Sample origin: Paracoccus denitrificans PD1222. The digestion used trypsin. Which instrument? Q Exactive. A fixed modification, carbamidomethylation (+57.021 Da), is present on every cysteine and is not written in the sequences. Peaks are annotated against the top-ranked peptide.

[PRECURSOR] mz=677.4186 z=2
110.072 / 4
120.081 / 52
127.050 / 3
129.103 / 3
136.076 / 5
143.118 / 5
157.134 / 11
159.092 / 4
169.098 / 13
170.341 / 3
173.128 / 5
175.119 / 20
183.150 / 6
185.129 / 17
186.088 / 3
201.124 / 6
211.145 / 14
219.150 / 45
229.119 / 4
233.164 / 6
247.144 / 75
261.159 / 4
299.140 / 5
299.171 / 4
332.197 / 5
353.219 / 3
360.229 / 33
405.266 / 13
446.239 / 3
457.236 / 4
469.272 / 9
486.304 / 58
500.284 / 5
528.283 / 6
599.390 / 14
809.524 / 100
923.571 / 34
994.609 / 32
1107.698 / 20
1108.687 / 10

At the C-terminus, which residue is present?
R = arginine.

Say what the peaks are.
120.08 (Imm-F), 157.13 (internal LA-CO), 175.12 (y1), 183.15 (internal PL-CO), 185.13 (internal LA), 186.09 (internal AN), 211.15 (internal PL), 219.15 (a2), 233.16 (internal FL-CO), 247.14 (b2), 261.16 (internal FL), 299.17 (internal LAN), 332.20 (internal FLA), 360.23 (b3), 405.27 (y7++), 446.24 (internal FLAN), 469.27 (y4-NH3), 486.30 (y4), 528.28 (b5-NH3), 599.39 (y5), 809.52 (y7), 923.57 (y8), 994.61 (y9), 1107.70 (y10)

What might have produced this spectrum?
1. VFLANPLIPLTR | very high, 99%

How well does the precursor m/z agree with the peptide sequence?
The m/z calculates to 677.4163, so the error is +3.4 ppm.